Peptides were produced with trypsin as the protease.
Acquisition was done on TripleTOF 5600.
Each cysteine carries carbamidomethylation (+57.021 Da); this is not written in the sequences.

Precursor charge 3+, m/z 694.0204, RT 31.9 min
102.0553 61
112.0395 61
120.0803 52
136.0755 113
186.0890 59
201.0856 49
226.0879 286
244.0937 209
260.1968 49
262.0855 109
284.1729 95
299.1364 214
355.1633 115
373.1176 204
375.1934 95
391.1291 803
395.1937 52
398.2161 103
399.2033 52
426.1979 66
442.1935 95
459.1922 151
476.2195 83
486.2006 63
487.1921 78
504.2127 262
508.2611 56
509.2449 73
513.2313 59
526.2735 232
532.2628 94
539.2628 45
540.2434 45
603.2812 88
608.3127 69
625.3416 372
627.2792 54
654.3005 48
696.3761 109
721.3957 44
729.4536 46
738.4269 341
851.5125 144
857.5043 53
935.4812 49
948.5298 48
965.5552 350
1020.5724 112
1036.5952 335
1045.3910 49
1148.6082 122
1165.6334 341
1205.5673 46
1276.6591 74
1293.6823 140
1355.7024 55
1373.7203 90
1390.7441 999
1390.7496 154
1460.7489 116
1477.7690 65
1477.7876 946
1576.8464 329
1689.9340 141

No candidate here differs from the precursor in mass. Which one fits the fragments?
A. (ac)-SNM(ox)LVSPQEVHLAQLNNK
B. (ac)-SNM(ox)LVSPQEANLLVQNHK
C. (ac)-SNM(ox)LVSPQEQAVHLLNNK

Option B. A count of matched b and y ions gives 12 for A, 18 for B and 13 for C.

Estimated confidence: high
Identified fragments: a1 = 102.06 | internal AN = 186.09 | internal EA = 201.09 | b2 = 244.09 | internal NM(ox) = 262.09 | y2 = 284.17 | internal PQE = 355.16 | b3-H2O = 373.12 | b3 = 391.13 | y3 = 398.22 | internal PQEA = 426.20 | internal SPQE = 442.19 | a4 = 476.22 | b4-H2O = 486.20 | b4 = 504.21 | y4-H2O = 508.26 | y4-NH3 = 509.24 | y4 = 526.27 | internal PQEAN = 540.24 | b5 = 603.28 | y5-NH3 = 608.31 | y5 = 625.34 | y6-NH3 = 721.40 | y6 = 738.43 | y7 = 851.51 | y8-NH3 = 948.53 | y8 = 965.56 | y9 = 1036.60 | y10-NH3 = 1148.61 | y10 = 1165.63 | y11-NH3 = 1276.66 | y11 = 1293.68 | y12-NH3 = 1373.72 | y12 = 1390.74 | y13-NH3 = 1460.75 | y13 = 1477.77 | y14 = 1576.85 | y15 = 1689.93